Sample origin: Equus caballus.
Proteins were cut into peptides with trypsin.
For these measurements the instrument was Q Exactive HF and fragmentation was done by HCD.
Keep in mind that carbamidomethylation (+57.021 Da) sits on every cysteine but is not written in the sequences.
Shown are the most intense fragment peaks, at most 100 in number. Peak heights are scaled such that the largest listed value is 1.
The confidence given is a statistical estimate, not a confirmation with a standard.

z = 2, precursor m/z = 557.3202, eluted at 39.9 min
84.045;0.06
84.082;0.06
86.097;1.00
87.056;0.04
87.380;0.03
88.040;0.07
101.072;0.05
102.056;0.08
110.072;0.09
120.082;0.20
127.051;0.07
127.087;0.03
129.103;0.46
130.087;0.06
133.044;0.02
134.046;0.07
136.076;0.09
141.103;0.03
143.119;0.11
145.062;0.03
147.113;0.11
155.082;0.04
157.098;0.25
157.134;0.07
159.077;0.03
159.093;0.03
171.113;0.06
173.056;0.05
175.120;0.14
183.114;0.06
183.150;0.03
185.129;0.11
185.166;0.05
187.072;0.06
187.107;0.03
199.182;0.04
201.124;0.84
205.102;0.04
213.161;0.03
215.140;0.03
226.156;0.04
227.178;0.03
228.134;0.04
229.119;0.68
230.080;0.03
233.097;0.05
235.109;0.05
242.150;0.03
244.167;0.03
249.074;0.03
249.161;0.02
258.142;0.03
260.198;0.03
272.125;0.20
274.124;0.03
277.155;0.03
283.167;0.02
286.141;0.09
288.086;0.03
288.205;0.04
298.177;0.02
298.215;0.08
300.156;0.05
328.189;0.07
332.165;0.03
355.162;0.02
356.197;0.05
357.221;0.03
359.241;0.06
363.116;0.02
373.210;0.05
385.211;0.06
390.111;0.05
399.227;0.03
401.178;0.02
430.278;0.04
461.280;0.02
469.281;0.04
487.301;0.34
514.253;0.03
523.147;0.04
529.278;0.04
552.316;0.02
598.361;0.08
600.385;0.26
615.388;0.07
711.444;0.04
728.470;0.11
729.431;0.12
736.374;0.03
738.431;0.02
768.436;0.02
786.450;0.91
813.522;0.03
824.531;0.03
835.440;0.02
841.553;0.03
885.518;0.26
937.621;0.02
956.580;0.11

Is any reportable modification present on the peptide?
Negative.

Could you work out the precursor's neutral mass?
In daltons, 1112.626, from (m/z − 1.00728) × 2.

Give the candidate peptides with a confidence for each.
* DLVGELGAAIR, probability 99%

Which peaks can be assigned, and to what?
mz,ion
175.120,y1
288.205,y2
359.241,y3
430.278,y4
487.301,y5
600.385,y6
729.431,y7
786.450,y8
885.518,y9
229.119,b2
328.189,b3
385.211,b4
514.253,b5
768.436,y8-H2O
88.040,a1
201.124,a2
129.103,int VG-CO
143.119,int LG-CO
157.098,int VG
157.134,int AI-CO
159.077,int GE-CO
171.113,int LG
185.129,int AI
185.166,int LV-CO
187.072,int GE
213.161,int LV
242.150,int LGA
286.141,int VGE
300.156,int GEL
399.227,int LVGE
84.045,immonium E-H2O
86.097,immonium L/I
102.056,immonium E